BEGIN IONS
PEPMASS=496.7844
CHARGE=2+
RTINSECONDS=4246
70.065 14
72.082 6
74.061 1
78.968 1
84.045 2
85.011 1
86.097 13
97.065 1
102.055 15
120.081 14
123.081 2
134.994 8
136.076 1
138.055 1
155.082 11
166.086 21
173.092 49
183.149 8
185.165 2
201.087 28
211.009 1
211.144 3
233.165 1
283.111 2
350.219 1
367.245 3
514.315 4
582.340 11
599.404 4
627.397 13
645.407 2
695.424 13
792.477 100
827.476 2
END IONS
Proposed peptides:
1. AEPIRFLF - 98%
Mods: none; Calculated monoisotopic mass: 991.5491 Da; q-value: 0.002; Stretches of unproven order: A1-E2, R5-L7
Assignments: P immonium = 70.065 | E-H2O immonium = 84.045 | L/I immonium = 86.097 | E immonium = 102.055 | F immonium = 120.081 | y1 = 166.086 | a2 = 173.092 | int PI-CO = 183.149 | b2 = 201.087 | int PI = 211.144 | int PIR = 367.245 | int PIRF = 514.315 | y4 = 582.340 | int PIRFL = 627.397 | y5 = 695.424 | y6 = 792.477 | b7 = 827.476

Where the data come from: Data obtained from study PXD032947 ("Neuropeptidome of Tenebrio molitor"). The origin of the sample is Tenebrio molitor. Peptidomic survey of neuropeptides, neuropeptide-like peptides and protein hormones in the central nervous system of the mealworm beetle, combining transcriptome-based precursor prediction with mass spectrometry. This deposited run is a nanoLC-MS/MS analysis of a nervous tissue extract for peptide identification, without experimental groups. CNS tissue extracts, partly reduced, carbamidomethylated and digested with Lys-C and trypsin; desalted on SDB-RPS StageTips; nanoLC on in-house 50 cm C18 column (formic acid/acetonitrile gradient) coupled to Q Exactive Plus. Keep in mind that nobody digested this sample with a protease before measuring it.